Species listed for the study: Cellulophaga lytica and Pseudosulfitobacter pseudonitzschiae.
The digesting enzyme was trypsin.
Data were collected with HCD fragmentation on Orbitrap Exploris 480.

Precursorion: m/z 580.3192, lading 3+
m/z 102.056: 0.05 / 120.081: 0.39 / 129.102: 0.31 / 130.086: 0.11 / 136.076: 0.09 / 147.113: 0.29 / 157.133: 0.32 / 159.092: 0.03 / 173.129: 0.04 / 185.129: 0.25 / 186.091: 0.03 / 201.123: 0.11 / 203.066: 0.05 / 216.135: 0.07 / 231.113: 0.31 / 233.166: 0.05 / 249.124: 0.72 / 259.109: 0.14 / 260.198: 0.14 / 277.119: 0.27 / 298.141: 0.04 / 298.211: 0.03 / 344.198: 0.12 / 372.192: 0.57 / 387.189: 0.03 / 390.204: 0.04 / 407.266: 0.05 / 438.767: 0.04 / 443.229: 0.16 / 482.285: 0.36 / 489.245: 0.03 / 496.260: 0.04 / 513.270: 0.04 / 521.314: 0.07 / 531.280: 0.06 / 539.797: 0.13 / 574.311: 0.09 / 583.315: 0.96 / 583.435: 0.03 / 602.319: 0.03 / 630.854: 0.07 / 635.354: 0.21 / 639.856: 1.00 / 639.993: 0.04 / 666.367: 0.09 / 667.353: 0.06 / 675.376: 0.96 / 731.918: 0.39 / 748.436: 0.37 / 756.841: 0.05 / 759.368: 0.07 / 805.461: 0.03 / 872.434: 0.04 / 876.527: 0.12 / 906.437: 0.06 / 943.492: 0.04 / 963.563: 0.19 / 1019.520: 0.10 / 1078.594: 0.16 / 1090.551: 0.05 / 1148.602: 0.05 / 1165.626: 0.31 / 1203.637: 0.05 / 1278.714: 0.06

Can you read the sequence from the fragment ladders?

At charge 3+, a precursor m/z of 580.3192 gives a neutral mass of 1737.936 Da.

In the y series, reading runs from the C-terminus and begins at water plus a proton (19.018):
y1 147.113: +128.095 = K
y2 260.198: +113.085 = L/I
y3 407.266: +147.068 = F
y4 521.314: +114.048 = N
y5 635.354: +114.040 = N
y6 748.436: +113.082 = L/I
y7 876.527: +128.091 = K
y8 963.563: +87.036 = S
y9 1078.594: +115.031 = D
y10 1165.626: +87.032 = S
y11 1278.714: +113.088 = L/I
The gap from the last y ion to the whole peptide (MH+) is 460.23, which corresponds to a gap, not read here

b series (read from the N-terminus; start 1.007, a proton):
b2 277.119: +276.112 = a mass that would fit E + F
b3 390.204: +113.085 = L/I

b 390.204 plus y 1278.714 differs from the neutral mass plus two protons by 71.03 = A

Reading, N- to C-terminus: <gap 276.112>LALSDSKLNNFLK (unresolved stretches are given as masses). Leu and Ile weigh the same, so both are written L.

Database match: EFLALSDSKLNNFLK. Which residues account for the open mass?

EF accounts for the 276.112 gap (calc. 276.111).
Total: 1737.930 Da calculated, 1737.936 Da from the precursor.

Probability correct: 99%
Identified fragments:
a1: 102.056
imm. F: 120.081
y1-18: 129.102
y1-17: 130.086
y1: 147.113
int LA-28: 157.133
int LS-28: 173.129
int LA: 185.129
int LS: 201.123
int SD: 203.066
int SK: 216.135
a2: 249.124
b2-18: 259.109
y2: 260.198
b2: 277.119
int LAL: 298.211
b3-18: 372.192
int ALSD: 387.189
b3: 390.204
y3: 407.266
y7^2: 438.767
b4-18: 443.229
y8^2: 482.285
int LNNF: 489.245
b9^2: 496.260
y4: 521.314
y9-17^2: 531.280
y9^2: 539.797
p-18^3: 574.311
y10^2: 583.315
y11-18^2: 630.854
y5: 635.354
y11^2: 639.856
y12-18^2: 666.367
y12^2: 675.376
y13^2: 731.918
y6: 748.436
y7: 876.527
y8: 963.563
y9: 1078.594
y10-17: 1148.602
y10: 1165.626
y11: 1278.714